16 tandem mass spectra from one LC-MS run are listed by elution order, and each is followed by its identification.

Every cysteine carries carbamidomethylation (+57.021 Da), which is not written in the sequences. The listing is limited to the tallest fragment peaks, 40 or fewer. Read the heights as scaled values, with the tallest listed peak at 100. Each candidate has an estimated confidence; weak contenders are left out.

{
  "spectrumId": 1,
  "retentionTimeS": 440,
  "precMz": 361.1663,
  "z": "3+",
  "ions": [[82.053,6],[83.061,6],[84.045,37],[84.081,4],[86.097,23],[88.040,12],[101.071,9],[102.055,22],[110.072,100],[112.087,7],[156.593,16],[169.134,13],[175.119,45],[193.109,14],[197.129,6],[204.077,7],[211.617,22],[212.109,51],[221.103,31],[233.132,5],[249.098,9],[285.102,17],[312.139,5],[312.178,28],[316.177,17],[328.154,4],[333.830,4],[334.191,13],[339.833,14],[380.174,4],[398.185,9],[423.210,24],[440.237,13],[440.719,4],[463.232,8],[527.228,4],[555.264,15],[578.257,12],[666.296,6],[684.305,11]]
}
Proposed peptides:
1. HM[Oxidation]LEDQHR - very high, 99%
Matched intensity: 79%
Cleavages seen: 6 of 7
Protein: Peroxisomal biogenesis factor 3 (MEDL_11337, A0A8S3QI41)
Measured neutral mass: 1080.477 Da
Residues whose order the peaks leave open: H1-M2
Assigned peaks: {"84.045": "immonium E-H2O", "86.097": "immonium L/I", "88.040": "immonium D", "101.071": "immonium Q", "102.055": "immonium E", "110.072": "immonium H", "112.087": "immonium R-NH3", "156.593": "y2²⁺", "175.119": "y1", "212.109": "y3-NH3²⁺", "221.103": "b2-CH4SO", "285.102": "b2", "312.178": "y2", "339.833": "prec-CH4SO³⁺", "380.174": "b3-H2O", "398.185": "b3", "423.210": "y3-NH3", "440.237": "y3", "463.232": "b4-CH4SO", "527.228": "b4", "555.264": "y4", "578.257": "b5-CH4SO", "666.296": "y5-H2O", "684.305": "y5"}

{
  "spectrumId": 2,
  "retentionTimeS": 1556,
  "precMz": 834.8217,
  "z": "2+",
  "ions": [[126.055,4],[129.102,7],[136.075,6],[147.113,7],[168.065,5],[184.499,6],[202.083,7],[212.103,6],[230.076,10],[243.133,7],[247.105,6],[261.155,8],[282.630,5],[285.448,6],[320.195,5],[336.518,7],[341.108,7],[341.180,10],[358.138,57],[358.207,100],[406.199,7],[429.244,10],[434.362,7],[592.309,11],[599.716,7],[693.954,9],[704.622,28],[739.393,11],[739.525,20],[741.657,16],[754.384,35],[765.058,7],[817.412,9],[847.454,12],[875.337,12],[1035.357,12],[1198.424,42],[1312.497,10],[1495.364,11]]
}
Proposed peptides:
1. NDQIYCSDCHDNK - very high, 99%
Matched intensity: 33%
Cleavages seen: 7 of 12
Protein: Four and a half LIM domains protein 5,Four and a half LIM domains protein 1,Four and a half LIM domains protein 2,Four and a half LIM domains protein 3,Protein espinas (MEDL_12719, A0A8S3QQN0)
Measured neutral mass: 1667.629 Da
Residues whose order the peaks leave open: N1-D2, S7-D11
Assigned peaks: {"129.102": "y1-H2O", "136.075": "immonium Y", "147.113": "y1", "202.083": "a2", "230.076": "b2", "261.155": "y2", "341.108": "b3-NH3", "358.138": "b3", "599.716": "y9²⁺", "875.337": "y7", "1035.357": "y8", "1198.424": "y9"}

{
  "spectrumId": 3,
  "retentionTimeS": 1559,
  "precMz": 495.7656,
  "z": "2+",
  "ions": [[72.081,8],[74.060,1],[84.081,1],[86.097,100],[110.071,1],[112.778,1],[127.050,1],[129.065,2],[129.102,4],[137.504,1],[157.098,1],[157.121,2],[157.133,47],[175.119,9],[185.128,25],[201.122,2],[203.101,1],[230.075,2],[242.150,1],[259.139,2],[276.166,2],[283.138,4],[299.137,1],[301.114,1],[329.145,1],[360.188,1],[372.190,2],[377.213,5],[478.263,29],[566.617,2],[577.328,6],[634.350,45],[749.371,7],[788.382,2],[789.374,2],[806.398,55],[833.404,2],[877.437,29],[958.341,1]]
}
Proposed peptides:
1. LAGDGVTTTR - very high, 99%
Matched intensity: 95%
Cleavages seen: 9 of 9
Protein: DUOX (MEDL_49121, A0A8S3TS27)
Measured neutral mass: 989.517 Da
Residues whose order the peaks leave open: none
Assigned peaks: {"72.081": "immonium V", "74.060": "immonium T", "86.097": "immonium L/I", "129.065": "internal AG", "129.102": "internal GV-CO", "157.098": "internal GV", "157.133": "a2", "175.119": "y1", "185.128": "b2", "201.122": "internal VT", "203.101": "internal TT", "230.075": "internal GDG", "242.150": "b3", "259.139": "y2-NH3", "276.166": "y2", "301.114": "internal AGDG", "329.145": "internal GDGV", "360.188": "y3-NH3", "377.213": "y3", "478.263": "y4", "577.328": "y5", "634.350": "y6", "749.371": "y7", "788.382": "y8-H2O", "789.374": "y8-NH3", "806.398": "y8", "877.437": "y9"}

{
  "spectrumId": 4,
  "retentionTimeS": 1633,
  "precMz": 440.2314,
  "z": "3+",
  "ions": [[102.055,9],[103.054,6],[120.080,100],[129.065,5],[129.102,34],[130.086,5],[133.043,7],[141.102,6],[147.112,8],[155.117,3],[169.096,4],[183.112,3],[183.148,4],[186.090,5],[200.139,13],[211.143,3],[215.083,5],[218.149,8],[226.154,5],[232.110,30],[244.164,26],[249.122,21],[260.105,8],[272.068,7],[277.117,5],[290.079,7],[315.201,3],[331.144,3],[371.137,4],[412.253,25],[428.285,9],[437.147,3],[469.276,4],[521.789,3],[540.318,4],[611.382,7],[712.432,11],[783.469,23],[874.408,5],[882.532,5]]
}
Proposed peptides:
1. FECVATAKPAPK - very high, 99%
Matched intensity: 85%
Cleavages seen: 9 of 11
Protein: NCAM (MEDL_9544, A0A8S3QLI7)
Measured neutral mass: 1317.672 Da
Residues whose order the peaks leave open: F1-E2, A7-K8
Assigned peaks: {"102.055": "immonium E", "120.080": "immonium F", "129.102": "y1-H2O", "130.086": "y1-NH3", "133.043": "immonium C(cam)", "141.102": "internal PA-CO", "147.112": "y1", "169.096": "internal PA", "200.139": "internal AK", "226.154": "y2-H2O", "232.110": "internal CV-CO", "244.164": "y2", "249.122": "a2", "260.105": "internal CV", "272.068": "internal EC-H2O", "277.117": "b2", "290.079": "internal EC", "315.201": "y3", "331.144": "internal CVA", "412.253": "y4", "437.147": "b3", "521.789": "y10²⁺", "611.382": "y6", "712.432": "y7", "783.469": "y8", "882.532": "y9"}

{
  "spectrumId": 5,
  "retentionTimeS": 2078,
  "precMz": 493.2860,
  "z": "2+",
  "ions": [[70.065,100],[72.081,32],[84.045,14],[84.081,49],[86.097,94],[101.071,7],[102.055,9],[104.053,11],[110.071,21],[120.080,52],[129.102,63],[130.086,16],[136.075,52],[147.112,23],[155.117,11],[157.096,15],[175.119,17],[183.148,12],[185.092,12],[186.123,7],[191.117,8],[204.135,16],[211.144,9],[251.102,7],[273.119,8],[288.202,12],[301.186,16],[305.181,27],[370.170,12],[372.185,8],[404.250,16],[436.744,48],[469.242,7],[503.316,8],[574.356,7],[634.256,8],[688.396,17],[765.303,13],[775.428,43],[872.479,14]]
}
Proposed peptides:
1. LPSNAVVTGK - very high, 99%
Matched intensity: 72%
Cleavages seen: 9 of 9
Protein: MFI2 (MEDL_31881, A0A8S3SAT8)
Measured neutral mass: 984.557 Da
Residues whose order the peaks leave open: none
Assigned peaks: {"70.065": "immonium P", "72.081": "immonium V", "84.081": "immonium K-NH3", "86.097": "immonium L/I", "129.102": "y1-H2O", "130.086": "y1-NH3", "147.112": "y1", "157.096": "internal PS-CO", "183.148": "a2", "185.092": "internal PS", "186.123": "y2-H2O", "204.135": "y2", "211.144": "b2", "273.119": "internal SNA", "305.181": "y3", "370.170": "internal PSNA", "372.185": "internal SNAV", "404.250": "y4", "436.744": "y9²⁺", "469.242": "internal PSNAV", "503.316": "y5", "574.356": "y6", "688.396": "y7", "775.428": "y8", "872.479": "y9"}

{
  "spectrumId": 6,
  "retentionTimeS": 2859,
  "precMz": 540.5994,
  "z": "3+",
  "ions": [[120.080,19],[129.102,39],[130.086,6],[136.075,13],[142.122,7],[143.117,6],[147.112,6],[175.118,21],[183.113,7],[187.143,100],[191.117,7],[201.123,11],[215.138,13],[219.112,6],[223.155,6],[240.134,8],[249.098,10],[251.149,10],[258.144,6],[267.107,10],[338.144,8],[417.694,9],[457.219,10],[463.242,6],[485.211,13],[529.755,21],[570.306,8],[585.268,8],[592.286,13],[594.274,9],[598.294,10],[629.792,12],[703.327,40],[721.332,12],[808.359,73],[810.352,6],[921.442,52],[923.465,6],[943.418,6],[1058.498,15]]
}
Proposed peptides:
1. TIFAEHLSEECKR - very high, 99%
Matched intensity: 78%
Cleavages seen: 10 of 12
Measured neutral mass: 1618.776 Da
Residues whose order the peaks leave open: T1-I2, C11-K12
Assigned peaks: {"120.080": "immonium F", "175.118": "y1", "183.113": "internal LS-H2O", "187.143": "a2", "191.117": "internal FA-CO", "201.123": "internal LS", "215.138": "b2", "219.112": "internal FA", "223.155": "internal HL-CO", "249.098": "internal EH-H2O", "251.149": "internal HL", "267.107": "internal EH", "338.144": "internal AEH", "463.242": "y3", "485.211": "internal FAEH", "529.755": "y8²⁺", "585.268": "y9-H2O²⁺", "592.286": "y4", "594.274": "y9²⁺", "629.792": "y10²⁺", "703.327": "y11²⁺", "721.332": "y5", "808.359": "y6", "921.442": "y7", "1058.498": "y8"}

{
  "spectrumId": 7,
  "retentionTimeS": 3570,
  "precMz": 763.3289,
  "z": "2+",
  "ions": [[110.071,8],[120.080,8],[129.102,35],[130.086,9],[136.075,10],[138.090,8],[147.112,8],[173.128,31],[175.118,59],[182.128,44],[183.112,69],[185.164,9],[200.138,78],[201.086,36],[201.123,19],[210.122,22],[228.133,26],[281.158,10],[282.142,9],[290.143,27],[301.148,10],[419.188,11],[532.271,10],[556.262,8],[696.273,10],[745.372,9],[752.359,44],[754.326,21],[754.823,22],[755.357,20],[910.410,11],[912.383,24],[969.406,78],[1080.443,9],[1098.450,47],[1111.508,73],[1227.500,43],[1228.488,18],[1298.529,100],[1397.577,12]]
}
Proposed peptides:
1. QVAEEGCGYLEDR - very high, 99%
Matched intensity: 62%
Cleavages seen: 10 of 12
Measured neutral mass: 1524.643 Da
Residues whose order the peaks leave open: Q1-V2, G8-Y9
Assigned peaks: {"136.075": "immonium Y", "175.118": "y1", "200.138": "a2", "201.086": "internal AE", "210.122": "b2-H2O", "228.133": "b2", "281.158": "b3-H2O", "282.142": "b3-NH3", "290.143": "y2", "419.188": "y3", "532.271": "y4", "752.359": "y6", "754.326": "prec-H2O²⁺", "754.823": "prec-NH3²⁺", "912.383": "y7", "969.406": "y8", "1080.443": "y9-H2O", "1098.450": "y9", "1227.500": "y10", "1298.529": "y11"}

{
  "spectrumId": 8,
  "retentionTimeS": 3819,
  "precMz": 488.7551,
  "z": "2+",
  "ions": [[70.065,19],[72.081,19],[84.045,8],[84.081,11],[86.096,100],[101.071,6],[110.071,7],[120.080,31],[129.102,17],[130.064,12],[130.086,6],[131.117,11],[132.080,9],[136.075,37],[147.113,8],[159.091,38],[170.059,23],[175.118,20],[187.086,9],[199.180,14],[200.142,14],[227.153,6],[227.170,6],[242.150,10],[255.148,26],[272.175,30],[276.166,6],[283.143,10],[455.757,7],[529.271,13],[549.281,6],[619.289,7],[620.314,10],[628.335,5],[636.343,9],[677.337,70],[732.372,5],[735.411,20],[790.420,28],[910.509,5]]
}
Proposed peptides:
1. WLGATCIR - very high, 99%
Matched intensity: 47%
Cleavages seen: 6 of 7
Protein: Beta-glucuronidase (MEDL_20590, A0A8S3RGV3)
Measured neutral mass: 975.496 Da
Residues whose order the peaks leave open: C6-I7
Assigned peaks: {"86.096": "immonium L/I", "159.091": "immonium W", "175.118": "y1", "242.150": "internal LGA", "272.175": "a2", "529.271": "b5", "549.281": "y4", "620.314": "y5", "677.337": "y6", "790.420": "y7"}

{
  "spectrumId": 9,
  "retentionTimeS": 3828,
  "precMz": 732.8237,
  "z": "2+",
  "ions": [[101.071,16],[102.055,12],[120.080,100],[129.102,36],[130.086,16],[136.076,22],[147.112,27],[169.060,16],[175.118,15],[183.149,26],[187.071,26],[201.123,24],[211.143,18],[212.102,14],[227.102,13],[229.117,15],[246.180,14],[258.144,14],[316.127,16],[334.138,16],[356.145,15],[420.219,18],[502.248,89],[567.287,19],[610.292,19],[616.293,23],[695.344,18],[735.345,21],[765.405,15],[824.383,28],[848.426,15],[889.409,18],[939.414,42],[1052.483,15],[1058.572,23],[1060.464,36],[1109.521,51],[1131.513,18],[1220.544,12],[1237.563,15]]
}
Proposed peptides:
1. EGFAGNCLNPEEK - very high, 99%
Matched intensity: 52%
Cleavages seen: 7 of 12
Protein: AMP deaminase 2 (MEDL_34808, A0A8S3SWV5)
Measured neutral mass: 1463.633 Da
Residues whose order the peaks leave open: E1-G2, A4-N6, C7-L8
Assigned peaks: {"102.055": "a1", "120.080": "immonium F", "129.102": "y1-H2O", "130.086": "y1-NH3", "147.112": "y1", "169.060": "b2-H2O", "187.071": "b2", "212.102": "internal NP", "227.102": "internal PE", "258.144": "y2-H2O", "316.127": "b3-H2O", "334.138": "b3", "356.145": "internal PEE", "502.248": "y4", "616.293": "y5", "889.409": "y7", "1060.464": "b10", "1131.513": "y10"}

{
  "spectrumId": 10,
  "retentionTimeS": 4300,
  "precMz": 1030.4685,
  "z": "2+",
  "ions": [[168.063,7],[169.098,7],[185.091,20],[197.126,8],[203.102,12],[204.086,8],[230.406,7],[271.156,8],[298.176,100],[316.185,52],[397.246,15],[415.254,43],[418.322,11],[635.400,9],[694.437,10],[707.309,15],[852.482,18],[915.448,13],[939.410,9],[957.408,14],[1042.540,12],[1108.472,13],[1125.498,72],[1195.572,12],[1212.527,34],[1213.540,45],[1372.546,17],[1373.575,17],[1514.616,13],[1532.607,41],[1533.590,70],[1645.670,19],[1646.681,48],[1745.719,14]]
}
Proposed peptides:
1. TTIVICCSPASYNESETK - very high, 99%
Matched intensity: 65%
Cleavages seen: 9 of 17
Measured neutral mass: 2058.922 Da
Residues whose order the peaks leave open: P9-A10, S11-Y12, N13-K18
Assigned peaks: {"169.098": "internal PA", "185.091": "b2-H2O", "203.102": "b2", "298.176": "b3-H2O", "316.185": "b3", "397.246": "b4-H2O", "415.254": "b4", "707.309": "y6", "939.410": "y8-H2O", "957.408": "y8", "1108.472": "y10-NH3", "1125.498": "y10", "1212.527": "y11", "1213.540": "y11+i", "1372.546": "y12", "1532.607": "y13", "1645.670": "y14"}

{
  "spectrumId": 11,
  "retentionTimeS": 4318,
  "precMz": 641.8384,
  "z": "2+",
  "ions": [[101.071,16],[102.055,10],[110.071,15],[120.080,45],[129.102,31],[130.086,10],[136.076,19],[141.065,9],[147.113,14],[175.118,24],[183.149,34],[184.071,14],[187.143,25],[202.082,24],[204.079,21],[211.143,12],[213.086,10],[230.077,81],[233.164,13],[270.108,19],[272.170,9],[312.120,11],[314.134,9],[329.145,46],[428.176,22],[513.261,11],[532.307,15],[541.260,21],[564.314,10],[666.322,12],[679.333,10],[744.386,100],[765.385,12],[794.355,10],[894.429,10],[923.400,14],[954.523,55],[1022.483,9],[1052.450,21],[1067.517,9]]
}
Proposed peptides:
1. NDVPIPDTNIGK - high, 90%
Matched intensity: 57%
Cleavages seen: 5 of 11
Measured neutral mass: 1281.662 Da
Residues whose order the peaks leave open: N1-D2, P4-I5, P6-D7, T8-G11
Assigned peaks: {"129.102": "y1-H2O", "130.086": "y1-NH3", "147.113": "y1", "183.149": "internal PI-CO", "202.082": "a2", "211.143": "internal PI", "213.086": "internal PD", "230.077": "b2", "312.120": "b3-NH3", "314.134": "internal PDT", "329.145": "b3", "428.176": "internal PDTN", "532.307": "y5", "541.260": "internal PDTNI", "744.386": "y7", "954.523": "y9"}

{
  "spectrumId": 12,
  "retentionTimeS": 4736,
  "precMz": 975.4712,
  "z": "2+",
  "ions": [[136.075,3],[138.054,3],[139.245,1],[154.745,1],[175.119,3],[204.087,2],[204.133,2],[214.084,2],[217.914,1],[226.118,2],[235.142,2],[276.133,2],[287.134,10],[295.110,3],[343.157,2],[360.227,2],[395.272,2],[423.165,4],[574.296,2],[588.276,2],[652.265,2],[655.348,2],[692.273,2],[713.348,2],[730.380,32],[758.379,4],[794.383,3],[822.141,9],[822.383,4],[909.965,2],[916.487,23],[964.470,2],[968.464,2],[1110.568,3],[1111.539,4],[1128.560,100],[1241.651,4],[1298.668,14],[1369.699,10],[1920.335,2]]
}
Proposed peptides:
1. TGQFM[Oxidation]AGIPDSVPSSAVNR - high, 90%
Matched intensity: 82%
Cleavages seen: 8 of 18
Measured neutral mass: 1948.928 Da
Residues whose order the peaks leave open: T1-Q3, F4-M5, P9-D10, S11-V12, P13-N18
Assigned peaks: {"175.119": "y1", "276.133": "internal QF", "287.134": "b3", "295.110": "internal FM[Oxidation]", "588.276": "b6-CH4SO", "652.265": "b6", "692.273": "b7-NH3", "713.348": "y7-NH3", "730.380": "y7", "758.379": "b8-CH4SO", "794.383": "a8", "822.383": "b8", "916.487": "y9", "1110.568": "y11-H2O", "1111.539": "y11-NH3", "1128.560": "y11", "1241.651": "y12", "1298.668": "y13", "1369.699": "y14"}

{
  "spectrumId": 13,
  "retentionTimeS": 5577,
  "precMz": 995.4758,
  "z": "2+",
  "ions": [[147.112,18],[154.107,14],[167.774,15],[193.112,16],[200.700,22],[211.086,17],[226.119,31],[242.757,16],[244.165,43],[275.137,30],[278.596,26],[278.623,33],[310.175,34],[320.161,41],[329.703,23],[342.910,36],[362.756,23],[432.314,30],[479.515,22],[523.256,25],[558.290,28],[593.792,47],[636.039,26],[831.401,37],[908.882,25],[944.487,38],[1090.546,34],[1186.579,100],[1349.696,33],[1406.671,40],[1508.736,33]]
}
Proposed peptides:
1. TAFYTGNYQLCINEAPK - high, 90%
Matched intensity: 25%
Cleavages seen: 7 of 16
Protein: Coatomer subunit epsilon (MEDL_60325, A0A8S3V1B0)
Measured neutral mass: 1988.937 Da
Residues whose order the peaks leave open: T1-F3, Y4-T5, G6-Q9, C11-I12, N13-A15
Assigned peaks: {"147.112": "y1", "244.165": "y2", "320.161": "b3", "558.290": "y5", "831.401": "y7", "944.487": "y8", "1406.671": "y12"}

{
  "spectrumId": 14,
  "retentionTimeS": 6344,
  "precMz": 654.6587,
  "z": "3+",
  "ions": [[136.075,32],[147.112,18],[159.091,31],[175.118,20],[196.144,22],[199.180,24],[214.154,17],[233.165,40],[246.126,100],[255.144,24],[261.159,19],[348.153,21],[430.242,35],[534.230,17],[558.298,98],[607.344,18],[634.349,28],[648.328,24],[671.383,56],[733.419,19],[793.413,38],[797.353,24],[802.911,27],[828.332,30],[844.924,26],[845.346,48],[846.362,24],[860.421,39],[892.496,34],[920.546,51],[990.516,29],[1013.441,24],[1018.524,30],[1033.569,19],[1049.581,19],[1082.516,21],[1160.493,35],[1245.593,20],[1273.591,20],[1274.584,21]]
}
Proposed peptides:
1. CLADRDNPQVWFEAIK - high, 90%
Matched intensity: 31%
Cleavages seen: 6 of 15
Protein: IPO5 (MEDL_68270, A0A8S3VRB9)
Measured neutral mass: 1960.954 Da
Residues whose order the peaks leave open: C1-L2, A3-N7, P8-Q9, F12-I15
Assigned peaks: {"147.112": "y1", "159.091": "immonium W", "246.126": "a2", "348.153": "internal FEA", "534.230": "internal WFEA", "607.344": "y5", "793.413": "y6", "828.332": "b7-NH3", "844.924": "y14²⁺", "845.346": "b7", "892.496": "y7"}

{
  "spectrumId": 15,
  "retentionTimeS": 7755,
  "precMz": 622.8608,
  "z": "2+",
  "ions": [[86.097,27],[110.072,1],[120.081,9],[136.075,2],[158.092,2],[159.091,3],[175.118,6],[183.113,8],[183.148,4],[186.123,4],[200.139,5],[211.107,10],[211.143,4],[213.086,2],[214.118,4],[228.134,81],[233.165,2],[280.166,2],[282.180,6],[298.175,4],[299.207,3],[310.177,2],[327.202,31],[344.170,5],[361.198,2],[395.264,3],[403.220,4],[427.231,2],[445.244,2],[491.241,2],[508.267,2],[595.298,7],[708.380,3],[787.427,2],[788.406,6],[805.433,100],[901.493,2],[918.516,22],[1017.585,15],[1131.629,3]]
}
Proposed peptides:
1. LNVLPLSFWR - very high, 99%
Matched intensity: 93%
Cleavages seen: 9 of 9
Protein: Leucine-rich repeat-containing protein 59 (MEDL_29533, A0A8S3SCM0)
Measured neutral mass: 1243.707 Da
Residues whose order the peaks leave open: none
Assigned peaks: {"86.097": "immonium L/I", "120.081": "immonium F", "158.092": "y1-NH3", "159.091": "immonium W", "175.118": "y1", "183.148": "internal LP-CO", "186.123": "internal NV-CO", "200.139": "a2", "211.107": "b2-NH3", "211.143": "internal LP", "214.118": "internal NV", "228.134": "b2", "280.166": "internal PLS-H2O", "298.175": "internal PLS", "299.207": "a3", "310.177": "b3-NH3", "327.202": "b3", "344.170": "y2-NH3", "361.198": "y2", "403.220": "y6²⁺", "445.244": "internal PLSF", "491.241": "y3-NH3", "508.267": "y3", "595.298": "y4", "708.380": "y5", "787.427": "y6-H2O", "788.406": "y6-NH3", "805.433": "y6", "901.493": "y7-NH3", "918.516": "y7", "1017.585": "y8", "1131.629": "y9"}

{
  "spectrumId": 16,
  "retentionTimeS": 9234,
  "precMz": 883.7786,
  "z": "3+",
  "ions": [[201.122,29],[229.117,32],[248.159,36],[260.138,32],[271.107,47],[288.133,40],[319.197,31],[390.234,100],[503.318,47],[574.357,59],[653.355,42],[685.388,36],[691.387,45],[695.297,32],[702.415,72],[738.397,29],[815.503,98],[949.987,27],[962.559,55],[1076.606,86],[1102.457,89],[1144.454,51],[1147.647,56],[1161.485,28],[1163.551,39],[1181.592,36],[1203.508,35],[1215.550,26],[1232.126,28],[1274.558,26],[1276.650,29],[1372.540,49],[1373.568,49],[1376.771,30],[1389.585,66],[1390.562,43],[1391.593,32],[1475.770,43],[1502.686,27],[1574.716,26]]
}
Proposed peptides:
1. WTGDDDDRSLIDLANFLQAIAATK - very high, 99%
Matched intensity: 65%
Cleavages seen: 15 of 23
Protein: Mitochondrial import inner membrane translocase subunit TIM50 (MEDL_65062, A0A8S3V7C5)
Measured neutral mass: 2648.314 Da
Residues whose order the peaks leave open: G3-L10, T23-K24
Assigned peaks: {"201.122": "internal SL", "229.117": "internal ID", "248.159": "y2", "260.138": "a2", "288.133": "b2", "319.197": "y3", "390.234": "y4", "503.318": "y5", "574.357": "y6", "685.388": "y7-NH3", "695.297": "b12²⁺", "702.415": "y7", "815.503": "y8", "962.559": "y9", "1076.606": "y10", "1144.454": "b10-NH3", "1147.647": "y11", "1161.485": "b10", "1181.592": "y22²⁺", "1232.126": "y23²⁺", "1274.558": "b11", "1372.540": "b12-NH3", "1389.585": "b12", "1502.686": "b13"}

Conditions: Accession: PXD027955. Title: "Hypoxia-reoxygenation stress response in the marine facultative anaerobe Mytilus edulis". The biological material was derived from Mytilus edulis. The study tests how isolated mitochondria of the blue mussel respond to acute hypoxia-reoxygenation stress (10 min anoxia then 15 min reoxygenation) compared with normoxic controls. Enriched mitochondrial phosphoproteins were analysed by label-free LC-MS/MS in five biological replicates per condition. Digestive gland mitochondria; Pro-Q Diamond phosphoprotein enrichment; short SDS-PAGE, in-gel reduction, alkylation, trypsin digestion, StageTip cleanup; nano-LC reversed phase ESI-MS/MS on Q Exactive Plus, label-free. Recorded for this sample: material: digestive gland mitochondria; extract: phosphoprotein enrichment; treatment: normoxic control. The peptides result from digestion with trypsin.